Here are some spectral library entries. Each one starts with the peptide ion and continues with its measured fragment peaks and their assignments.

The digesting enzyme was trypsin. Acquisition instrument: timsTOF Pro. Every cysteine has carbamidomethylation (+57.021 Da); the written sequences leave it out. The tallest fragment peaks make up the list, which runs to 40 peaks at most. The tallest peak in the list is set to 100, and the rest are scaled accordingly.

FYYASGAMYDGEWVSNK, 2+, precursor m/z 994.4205
291.16;12,
408.22;15,
447.25;15 (y4),
451.19;23,
474.20;21 (b3),
476.20;16,
504.27;21,
506.25;13,
527.27;14,
545.23;38 (b4),
599.29;15,
622.35;19,
624.36;15,
632.27;16 (b5),
640.36;59,
762.38;16 (y6),
769.42;36,
775.09;17,
787.43;89,
789.41;15,
836.45;65,
839.36;31 (y15^2),
899.95;14,
922.97;26,
934.41;16 (y8),
974.42;14,
985.51;14,
986.44;26,
996.46;29,
996.48;60,
996.93;16,
996.98;100,
1076.46;14,
1097.48;16 (y9),
1199.57;33,
1200.58;89,
1228.53;15 (y10),
1230.48;16,
1443.60;14 (y13),
1444.62;13
Conf.: 99%